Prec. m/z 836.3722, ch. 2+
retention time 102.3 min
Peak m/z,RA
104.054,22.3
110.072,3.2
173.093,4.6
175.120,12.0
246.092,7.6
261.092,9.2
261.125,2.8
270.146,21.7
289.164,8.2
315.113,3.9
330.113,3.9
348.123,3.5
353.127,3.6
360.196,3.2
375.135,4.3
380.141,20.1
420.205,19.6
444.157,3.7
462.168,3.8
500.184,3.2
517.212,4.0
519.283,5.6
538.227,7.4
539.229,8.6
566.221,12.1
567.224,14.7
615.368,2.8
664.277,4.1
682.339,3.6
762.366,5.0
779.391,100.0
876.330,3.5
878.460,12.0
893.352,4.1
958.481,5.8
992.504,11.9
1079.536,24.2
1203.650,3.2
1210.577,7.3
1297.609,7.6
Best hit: GGMESMSNVPYVMNR, almost certain, 99%
Mods: none
Calculated monoisotopic mass: 1670.7215 Da
Intensity explained: 69%
From protein: Acetyl-CoA acetyltransferase, mitochondrial (ACAT1, P24752)
Position in protein: 151-165
Species: Homo sapiens
Precursor neutral mass: 1670.730 Da
Residues whose order the peaks leave open: G1-M3, Y11-V12
Matched peaks:
104.054 Imm-M
175.120 y1+
246.092 b3+
261.092 internal ME
261.125 internal PY
289.164 y2+
330.113 internal MES-H2O
348.123 internal MES
360.196 internal VPY
375.135 b4+
420.205 y3+
444.157 b5-H2O+
462.168 b5+
682.339 y5+
762.366 y6-NH3+
779.391 y6+
876.330 b9-NH3+
878.460 y7+
893.352 b9+
992.504 y8+
1079.536 y9+
1210.577 y10+
1297.609 y11+

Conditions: This sample is of Homo sapiens origin. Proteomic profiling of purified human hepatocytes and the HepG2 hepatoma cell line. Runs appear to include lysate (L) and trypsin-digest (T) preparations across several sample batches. Method used for fragmentation: HCD.